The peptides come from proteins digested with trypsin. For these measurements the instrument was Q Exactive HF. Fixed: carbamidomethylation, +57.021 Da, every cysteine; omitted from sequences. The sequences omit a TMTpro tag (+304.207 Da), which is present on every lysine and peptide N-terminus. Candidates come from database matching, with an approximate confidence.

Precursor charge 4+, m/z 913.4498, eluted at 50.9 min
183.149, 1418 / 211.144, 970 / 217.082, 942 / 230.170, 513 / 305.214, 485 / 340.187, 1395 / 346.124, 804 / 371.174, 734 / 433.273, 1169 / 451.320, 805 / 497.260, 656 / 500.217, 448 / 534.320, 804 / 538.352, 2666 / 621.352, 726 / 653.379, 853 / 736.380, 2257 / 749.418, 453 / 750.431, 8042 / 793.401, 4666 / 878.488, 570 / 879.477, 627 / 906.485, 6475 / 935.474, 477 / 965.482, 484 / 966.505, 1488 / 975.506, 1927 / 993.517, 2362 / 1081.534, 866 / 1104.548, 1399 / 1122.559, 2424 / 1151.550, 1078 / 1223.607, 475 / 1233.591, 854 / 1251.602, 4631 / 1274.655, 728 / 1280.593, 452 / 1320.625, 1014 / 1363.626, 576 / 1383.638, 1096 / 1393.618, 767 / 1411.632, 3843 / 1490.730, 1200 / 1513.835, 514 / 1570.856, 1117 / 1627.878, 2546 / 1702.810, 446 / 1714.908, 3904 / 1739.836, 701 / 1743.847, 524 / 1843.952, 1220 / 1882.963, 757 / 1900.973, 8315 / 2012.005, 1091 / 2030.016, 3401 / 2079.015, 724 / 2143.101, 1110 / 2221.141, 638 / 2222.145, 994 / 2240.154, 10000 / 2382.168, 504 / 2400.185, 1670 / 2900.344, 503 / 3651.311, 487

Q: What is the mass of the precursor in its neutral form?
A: Taking the proton mass 1.00728 off the m/z and then multiplying by 4 gives 3649.770 Da.

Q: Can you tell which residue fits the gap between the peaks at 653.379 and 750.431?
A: The match is proline (P): gap 97.052, residue mass 97.053.

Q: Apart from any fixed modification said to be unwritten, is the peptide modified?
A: No, nothing to report.

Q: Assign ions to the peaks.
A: 451.320 y1 | 538.352 y2 | 653.379 y3 | 750.431 y4 | 879.477 y5 | 966.505 y6 | 1081.534 y7 | 1513.835 y8 | 1570.856 y9 | 1627.878 y10 | 1714.908 y11 | 1843.952 y12 | 1900.973 y13 | 2030.016 y14 | 2143.101 y15 | 2240.154 y16 | 2400.185 y17 | 433.273 b1 | 534.320 b2 | 621.352 b3 | 736.380 b4 | 793.401 b5 | 906.485 b6 | 993.517 b7 | 1122.559 b8 | 1251.602 b9 | 1411.632 b10 | 1882.963 y13-H2O | 2012.005 y14-H2O | 2222.145 y16-H2O | 2382.168 y17-H2O | 1320.625 y19-H2O++ | 975.506 b7-H2O | 1104.548 b8-H2O | 1233.591 b9-H2O | 1393.618 b10-H2O | 878.488 a6 | 1223.607 a9 | 1383.638 a10 | 183.149 int. PL-CO | 211.144 int. PL | 217.082 int. SE | 340.187 int. PLE | 346.124 int. SEE | 371.174 int. CPL | 500.217 int. ECPL | 305.214 cleaved tag

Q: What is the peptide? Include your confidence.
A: QTSDGLSEECPLEGESGGKDSEPDSK - high